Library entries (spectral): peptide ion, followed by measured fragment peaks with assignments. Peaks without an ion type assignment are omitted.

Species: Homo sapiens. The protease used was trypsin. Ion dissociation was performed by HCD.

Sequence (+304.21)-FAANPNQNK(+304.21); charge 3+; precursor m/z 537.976
-----
	184.11 (85) [internal-NP-CO]
	212.10 (324) [internal-NP]
	305.22 (302) [intact tag]
	340.16 (74) [internal-PNQ]
	424.29 (89) [a1]
	451.32 (441) [y1]
	452.28 (414) [b1]
	495.33 (65) [a2]
	523.32 (638) [b2]
	548.34 (84) [y2-NH3]
	565.36 (431) [y2]
	594.36 (722) [b3]
	676.40 (166) [y3-NH3]
	680.41 (179) [a4]
	693.42 (181) [y3]
	708.40 (999) [b4]
	790.44 (76) [y4-NH3]
	807.46 (72) [y4]
-----
Assignment confidence: 99%

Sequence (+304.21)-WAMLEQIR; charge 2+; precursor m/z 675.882
-----
	158.09 (294) [y1-NH3]
	159.09 (149) [immonium W]
	175.12 (999) [y1]
	305.22 (493) [intact tag]
	371.19 (152) [internal-LEQ]
	416.26 (384) [y3]
	463.30 (150) [a1]
	491.29 (283) [b1]
	562.33 (392) [b2]
	693.37 (677) [b3]
	789.43 (161) [y6]
	806.45 (275) [b4]
	860.46 (417) [y7]
	935.50 (353) [b5]
	1063.56 (175) [b6]
-----
Assignment confidence: 99%

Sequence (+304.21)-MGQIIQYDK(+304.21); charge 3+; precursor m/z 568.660
-----
	136.08 (165) [immonium Y]
	186.09 (26) [internal-GQ]
	242.15 (47) [internal-QI]
	305.22 (57) [intact tag]
	408.26 (17) [a1]
	420.23 (58) [y4-H2O^2]
	436.26 (122) [b1]
	451.32 (244) [y1]
	493.28 (119) [b2]
	566.35 (273) [y2]
	593.34 (137) [a3]
	621.33 (999) [b3]
	706.42 (136) [a4]
	717.39 (14) [b4-NH3]
	729.41 (247) [y3]
	734.42 (527) [b4]
	819.51 (16) [a5]
	839.46 (32) [y4-H2O]
	840.44 (91) [y4-NH3]
	847.50 (91) [b5]
	857.47 (95) [y4]
	970.55 (12) [y5]
	975.56 (22) [b6]
-----
Assignment confidence: 99%

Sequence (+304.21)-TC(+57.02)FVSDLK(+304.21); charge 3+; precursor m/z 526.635
-----
	120.08 (999) [immonium F]
	175.07 (31) [internal-SD-CO]
	203.07 (56) [internal-SD]
	282.71 (34) [y2^2]
	305.22 (97) [intact tag]
	406.26 (172) [b1]
	451.32 (745) [y1]
	538.30 (93) [a2]
	548.28 (56) [b2-H2O]
	564.40 (263) [y2]
	566.29 (796) [b2]
	679.43 (123) [y3]
	685.37 (276) [a3]
	713.36 (623) [b3]
	766.46 (254) [y4]
	784.43 (32) [a4]
	812.43 (52) [b4]
	1014.49 (77) [b6]
-----
Assignment confidence: 99%